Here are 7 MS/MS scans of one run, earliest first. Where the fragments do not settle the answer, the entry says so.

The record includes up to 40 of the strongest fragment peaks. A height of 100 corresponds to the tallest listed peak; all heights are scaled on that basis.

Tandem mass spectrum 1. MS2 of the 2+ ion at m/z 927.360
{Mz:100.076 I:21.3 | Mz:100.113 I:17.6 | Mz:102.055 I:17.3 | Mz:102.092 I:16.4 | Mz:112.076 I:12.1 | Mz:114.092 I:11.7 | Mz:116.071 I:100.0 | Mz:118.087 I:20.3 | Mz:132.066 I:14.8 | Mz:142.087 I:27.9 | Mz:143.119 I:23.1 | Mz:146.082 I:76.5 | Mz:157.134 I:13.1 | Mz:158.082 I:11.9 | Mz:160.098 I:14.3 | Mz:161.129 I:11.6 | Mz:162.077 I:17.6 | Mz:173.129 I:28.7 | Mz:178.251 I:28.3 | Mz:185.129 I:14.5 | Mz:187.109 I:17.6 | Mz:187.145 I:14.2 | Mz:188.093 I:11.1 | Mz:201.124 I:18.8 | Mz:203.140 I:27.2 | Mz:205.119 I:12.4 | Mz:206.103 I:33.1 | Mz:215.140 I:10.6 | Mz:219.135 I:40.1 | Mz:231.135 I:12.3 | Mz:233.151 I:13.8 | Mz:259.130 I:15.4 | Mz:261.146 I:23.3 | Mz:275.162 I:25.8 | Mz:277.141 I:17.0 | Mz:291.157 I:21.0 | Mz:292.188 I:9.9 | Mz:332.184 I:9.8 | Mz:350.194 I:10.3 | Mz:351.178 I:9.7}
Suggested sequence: none found

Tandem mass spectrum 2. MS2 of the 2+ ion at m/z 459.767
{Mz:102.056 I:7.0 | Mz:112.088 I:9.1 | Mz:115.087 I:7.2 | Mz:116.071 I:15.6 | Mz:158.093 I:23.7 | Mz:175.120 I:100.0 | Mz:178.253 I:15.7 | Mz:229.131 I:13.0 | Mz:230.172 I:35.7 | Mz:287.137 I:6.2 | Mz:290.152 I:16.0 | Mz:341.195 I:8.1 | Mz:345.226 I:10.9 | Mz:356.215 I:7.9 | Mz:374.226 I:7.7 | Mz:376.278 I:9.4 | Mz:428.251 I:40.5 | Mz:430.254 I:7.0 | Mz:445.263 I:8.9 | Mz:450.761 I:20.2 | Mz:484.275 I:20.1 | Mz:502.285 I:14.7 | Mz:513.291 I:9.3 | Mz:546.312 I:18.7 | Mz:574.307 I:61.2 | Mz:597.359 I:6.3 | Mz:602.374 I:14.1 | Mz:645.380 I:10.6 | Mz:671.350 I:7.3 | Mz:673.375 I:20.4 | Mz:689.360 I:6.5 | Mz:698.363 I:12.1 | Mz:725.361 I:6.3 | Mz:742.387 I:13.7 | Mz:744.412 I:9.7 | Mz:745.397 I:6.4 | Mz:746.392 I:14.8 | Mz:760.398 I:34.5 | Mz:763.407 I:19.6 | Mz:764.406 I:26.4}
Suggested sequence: (+229.16)-GTGEVAR
P(correct): 45%
Other contenders: anything else (confidence 55%)
Peak annotations: 175.120 is y1+; 345.226 is y3+; 445.263 is b3+; 574.307 is b4+; 673.375 is b5+; 744.412 is b6+; 158.093 is y1-NH3+; 229.131 is y2-NH3+; 546.312 is a4+; 645.380 is a5+; 450.761 is precursor-H2O++; 102.056 is E immonium; 112.088 is R-NH3 immonium; 230.172 is tag ion

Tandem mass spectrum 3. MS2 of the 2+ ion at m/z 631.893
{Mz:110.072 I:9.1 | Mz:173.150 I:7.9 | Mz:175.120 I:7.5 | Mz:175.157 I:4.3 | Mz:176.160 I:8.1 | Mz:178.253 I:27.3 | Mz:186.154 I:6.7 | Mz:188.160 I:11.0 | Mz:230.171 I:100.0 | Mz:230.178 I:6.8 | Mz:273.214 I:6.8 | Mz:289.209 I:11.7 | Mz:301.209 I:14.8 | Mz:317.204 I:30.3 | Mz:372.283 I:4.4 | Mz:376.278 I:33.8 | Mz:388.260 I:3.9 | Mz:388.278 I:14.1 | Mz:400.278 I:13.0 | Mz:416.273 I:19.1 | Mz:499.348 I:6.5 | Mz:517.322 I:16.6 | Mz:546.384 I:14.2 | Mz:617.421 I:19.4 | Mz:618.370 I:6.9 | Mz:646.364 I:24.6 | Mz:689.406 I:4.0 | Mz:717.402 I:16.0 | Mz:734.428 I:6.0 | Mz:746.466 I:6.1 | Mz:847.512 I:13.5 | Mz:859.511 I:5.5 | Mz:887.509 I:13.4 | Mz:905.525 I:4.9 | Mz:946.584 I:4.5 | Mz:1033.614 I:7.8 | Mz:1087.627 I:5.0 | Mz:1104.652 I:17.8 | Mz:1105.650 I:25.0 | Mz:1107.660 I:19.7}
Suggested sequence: (+229.16)-SSLEAGLK(+229.16)
P(correct): 80%
Other contenders: anything else (confidence 20%)
Peak annotations: 376.278 is y1+; 546.384 is y3+; 617.421 is y4+; 746.466 is y5+; 946.584 is y7+; 317.204 is b1+; 517.322 is b3+; 646.364 is b4+; 717.402 is b5+; 887.509 is b7+; 289.209 is a1+; 618.370 is a4+; 689.406 is a5+; 859.511 is a7+; 230.171 is tag ion

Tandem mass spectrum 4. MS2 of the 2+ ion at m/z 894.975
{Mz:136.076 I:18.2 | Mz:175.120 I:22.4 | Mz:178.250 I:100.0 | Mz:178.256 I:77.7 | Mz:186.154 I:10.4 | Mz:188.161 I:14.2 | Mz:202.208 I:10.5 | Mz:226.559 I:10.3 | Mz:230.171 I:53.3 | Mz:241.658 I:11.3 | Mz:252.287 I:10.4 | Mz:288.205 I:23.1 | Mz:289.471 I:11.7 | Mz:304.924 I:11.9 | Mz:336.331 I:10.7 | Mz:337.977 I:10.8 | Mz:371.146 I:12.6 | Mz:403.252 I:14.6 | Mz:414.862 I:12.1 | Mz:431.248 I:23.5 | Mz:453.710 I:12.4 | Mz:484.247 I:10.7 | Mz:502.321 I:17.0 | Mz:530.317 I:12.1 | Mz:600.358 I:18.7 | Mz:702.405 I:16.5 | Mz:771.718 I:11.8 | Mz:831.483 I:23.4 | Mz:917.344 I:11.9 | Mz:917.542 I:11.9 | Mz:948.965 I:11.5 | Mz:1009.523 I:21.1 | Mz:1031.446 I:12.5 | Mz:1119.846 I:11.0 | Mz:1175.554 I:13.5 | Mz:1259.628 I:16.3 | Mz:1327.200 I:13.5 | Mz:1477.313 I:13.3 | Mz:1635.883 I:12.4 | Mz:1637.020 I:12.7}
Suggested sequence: (+229.16)-SNVATYSGVYTEIR
P(correct): 85%
Other contenders: anything else (confidence 15%)
Mods: a TMT 6/10/11-plex tag on the N-terminus
Monoisotopic mass: 1787.9257 Da
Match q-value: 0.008
Peak annotations: 175.120 is y1+; 288.205 is y2+; 1259.628 is y11+; 431.248 is b2+; 530.317 is b3+; 702.405 is b5+; 1009.523 is b8+; 403.252 is a2+; 502.321 is a3+; 136.076 is Y immonium; 230.171 is tag ion

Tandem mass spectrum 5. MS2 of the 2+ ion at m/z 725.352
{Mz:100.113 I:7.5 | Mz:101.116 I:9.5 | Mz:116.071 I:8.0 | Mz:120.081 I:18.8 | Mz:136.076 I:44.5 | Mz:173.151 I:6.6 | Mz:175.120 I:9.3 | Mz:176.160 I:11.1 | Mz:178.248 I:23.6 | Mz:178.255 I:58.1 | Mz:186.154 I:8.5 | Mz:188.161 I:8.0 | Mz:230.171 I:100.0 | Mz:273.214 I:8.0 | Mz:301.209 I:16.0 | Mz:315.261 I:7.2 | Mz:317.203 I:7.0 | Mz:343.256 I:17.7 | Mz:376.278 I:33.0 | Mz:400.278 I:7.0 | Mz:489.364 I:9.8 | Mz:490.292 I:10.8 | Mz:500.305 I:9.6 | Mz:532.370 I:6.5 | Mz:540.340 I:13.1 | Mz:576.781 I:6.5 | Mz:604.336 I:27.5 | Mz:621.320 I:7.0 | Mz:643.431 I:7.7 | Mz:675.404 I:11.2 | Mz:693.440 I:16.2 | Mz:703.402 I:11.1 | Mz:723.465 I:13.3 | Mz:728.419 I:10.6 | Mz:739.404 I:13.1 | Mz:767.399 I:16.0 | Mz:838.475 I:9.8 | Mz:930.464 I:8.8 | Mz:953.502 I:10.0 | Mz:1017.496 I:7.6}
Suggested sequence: (+229.16)-LM(+15.99)NYYSSNNV
P(correct): 80%
Other contenders: anything else (confidence 20%)
Peak annotations: 343.256 is b1+; 490.292 is b2+; 604.336 is b3+; 767.399 is b4+; 930.464 is b5+; 1017.496 is b6+; 540.340 is b3-CH4SO+; 703.402 is b4-CH4SO+; 953.502 is b6-CH4SO+; 315.261 is a1+; 739.404 is a4+; 136.076 is Y immonium; 230.171 is tag ion

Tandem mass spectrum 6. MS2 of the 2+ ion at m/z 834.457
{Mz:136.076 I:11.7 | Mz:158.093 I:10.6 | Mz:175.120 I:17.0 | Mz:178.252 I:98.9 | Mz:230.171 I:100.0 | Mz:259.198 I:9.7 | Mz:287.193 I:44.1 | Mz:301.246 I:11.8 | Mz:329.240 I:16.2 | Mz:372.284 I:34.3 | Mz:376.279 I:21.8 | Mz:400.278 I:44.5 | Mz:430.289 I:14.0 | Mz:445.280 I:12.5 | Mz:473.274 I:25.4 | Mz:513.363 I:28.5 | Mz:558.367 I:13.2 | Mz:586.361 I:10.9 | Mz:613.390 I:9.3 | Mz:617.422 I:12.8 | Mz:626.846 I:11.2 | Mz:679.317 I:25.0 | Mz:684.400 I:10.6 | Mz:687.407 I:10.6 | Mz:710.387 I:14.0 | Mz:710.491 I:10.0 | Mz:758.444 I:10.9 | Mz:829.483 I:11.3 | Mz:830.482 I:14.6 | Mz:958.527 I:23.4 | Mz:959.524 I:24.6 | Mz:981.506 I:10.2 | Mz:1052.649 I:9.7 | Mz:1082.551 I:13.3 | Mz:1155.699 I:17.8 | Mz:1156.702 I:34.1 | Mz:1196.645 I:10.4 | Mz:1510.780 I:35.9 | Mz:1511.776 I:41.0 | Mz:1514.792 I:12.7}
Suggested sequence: (+229.16)-GWLTAAEVYSSVR
P(correct): 99%
Mods: a TMT 6/10/11-plex tag on the N-terminus
Monoisotopic mass: 1666.8882 Da
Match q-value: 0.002
Peak annotations: 175.120 is y1+; 710.387 is y6+; 981.506 is y9+; 1082.551 is y10+; 287.193 is b1+; 473.274 is b2+; 586.361 is b3+; 687.407 is b4+; 758.444 is b5+; 829.483 is b6+; 958.527 is b7+; 158.093 is y1-NH3+; 259.198 is a1+; 445.280 is a2+; 558.367 is a3+; 136.076 is Y immonium; 230.171 is tag ion; 959.524 is b7+ 13C

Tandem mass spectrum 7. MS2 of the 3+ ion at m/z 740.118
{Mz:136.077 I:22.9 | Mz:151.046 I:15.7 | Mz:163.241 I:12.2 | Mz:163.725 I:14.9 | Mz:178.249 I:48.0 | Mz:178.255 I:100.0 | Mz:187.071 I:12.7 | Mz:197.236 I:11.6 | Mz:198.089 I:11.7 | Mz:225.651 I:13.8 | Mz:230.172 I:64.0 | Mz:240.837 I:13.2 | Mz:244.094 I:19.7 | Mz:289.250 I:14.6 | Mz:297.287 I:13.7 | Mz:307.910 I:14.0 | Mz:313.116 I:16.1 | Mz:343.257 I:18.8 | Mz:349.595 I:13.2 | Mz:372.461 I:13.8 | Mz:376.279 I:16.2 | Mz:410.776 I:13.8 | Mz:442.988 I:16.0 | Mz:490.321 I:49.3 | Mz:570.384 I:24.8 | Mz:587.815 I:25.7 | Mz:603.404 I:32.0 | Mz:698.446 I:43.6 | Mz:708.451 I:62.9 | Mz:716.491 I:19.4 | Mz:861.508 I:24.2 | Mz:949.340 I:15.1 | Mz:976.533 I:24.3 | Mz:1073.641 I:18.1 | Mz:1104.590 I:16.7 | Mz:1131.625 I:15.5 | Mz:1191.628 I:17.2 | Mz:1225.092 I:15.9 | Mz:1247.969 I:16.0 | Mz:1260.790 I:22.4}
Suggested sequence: (+229.16)-ILNQYDQSVIVLINK(+229.16)
P(correct): 99%
Mods: a TMT 6/10/11-plex tag on the N-terminus and a TMT 6/10/11-plex tag on K15
Monoisotopic mass: 2217.3138 Da
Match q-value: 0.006
Peak annotations: 376.279 is y1+; 490.321 is y2+; 603.404 is y3+; 716.491 is y4+; 343.257 is b1+; 570.384 is b3+; 698.446 is b4+; 861.508 is b5+; 976.533 is b6+; 1104.590 is b7+; 1191.628 is b8+; 136.077 is Y immonium; 230.172 is tag ion

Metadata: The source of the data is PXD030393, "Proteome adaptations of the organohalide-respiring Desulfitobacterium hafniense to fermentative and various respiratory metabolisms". Taxon: Desulfitobacterium hafniense DCB-2. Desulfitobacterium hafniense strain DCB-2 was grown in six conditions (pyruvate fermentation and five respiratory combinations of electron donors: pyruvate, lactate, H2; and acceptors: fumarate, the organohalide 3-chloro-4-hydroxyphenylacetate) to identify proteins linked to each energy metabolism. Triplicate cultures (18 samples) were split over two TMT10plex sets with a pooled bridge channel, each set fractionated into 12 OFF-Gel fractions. Experimental condition: strain: DCB-2; material: cells; extract: OFF-Gel peptide fraction; fraction: 07. Proteolysis: trypsin. Fragmentation: HCD; instrument: Orbitrap Fusion Lumos.